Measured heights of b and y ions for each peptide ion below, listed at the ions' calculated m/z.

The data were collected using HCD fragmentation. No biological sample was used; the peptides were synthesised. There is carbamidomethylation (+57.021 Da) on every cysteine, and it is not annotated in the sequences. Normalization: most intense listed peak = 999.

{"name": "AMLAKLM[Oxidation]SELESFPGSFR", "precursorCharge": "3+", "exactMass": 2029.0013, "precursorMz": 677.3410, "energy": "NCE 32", "masses": [175.119, 203.085, 282.150, 316.169, 322.187, 355.685, 387.206, 388.214, 409.219, 466.241, 496.251, 515.301, 552.793, 563.294, 617.315, 628.385, 710.362, 775.420, 797.394, 822.409, 857.927, 862.453, 914.469, 926.437, 991.495, 1039.521, 1104.579, 1168.563, 1233.622, 1255.595, 1320.654, 1402.631], "heights": [105, 215, 256, 74, 26, 22, 38, 15, 19, 109, 42, 19, 15, 999, 16, 62, 143, 36, 364, 39, 35, 17, 92, 197, 105, 90, 48, 19, 22, 16, 16, 19], "annotation": ["y1", "b2", "y5^2+", "b3", "y2", "y6^2+", "b4", "b7^2+", "y3", "y4", "b9^2+", "b5", "b10^2+", "y5", "b11^2+", "b6", "y6", "b7", "y7", "y14^2+", "y15^2+", "b8", "y16^2+", "y8", "b9", "y9", "b10", "y10", "b11", "y11", "b12", "y12"]}

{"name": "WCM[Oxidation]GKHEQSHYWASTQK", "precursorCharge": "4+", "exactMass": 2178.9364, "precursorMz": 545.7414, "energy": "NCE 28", "masses": [147.113, 347.117, 360.687, 376.219, 433.178, 442.219, 463.251, 487.533, 501.232, 534.288, 549.559, 562.938, 573.238, 611.949, 649.264, 665.293, 678.618, 720.367, 730.795, 751.345, 883.431], "heights": [493, 68, 66, 73, 64, 332, 278, 68, 92, 920, 109, 86, 119, 314, 547, 999, 101, 645, 316, 230, 109], "annotation": ["y1", "b2", "y6^2+", "y3", "b10^3+", "y7^2+", "y4", "b11^3+", "y12^3+", "y5", "b12^3+", "y14^3+", "b13^3+", "y15^3+", "b10^2+", "y16^3+", "b16^3+", "y6", "b11^2+", "y12^2+", "y7"]}

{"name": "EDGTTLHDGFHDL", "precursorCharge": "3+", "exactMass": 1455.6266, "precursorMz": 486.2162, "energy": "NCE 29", "masses": [132.102, 245.077, 247.129, 384.188, 420.685, 477.227, 527.751, 578.275, 588.278, 606.786, 664.299, 703.305], "heights": [793, 51, 259, 178, 794, 346, 999, 222, 150, 570, 146, 260], "annotation": ["y1", "b2", "y2", "y3", "y7^2+", "y8^2+", "y9^2+", "y10^2+", "y5", "y11^2+", "y12^2+", "y6"]}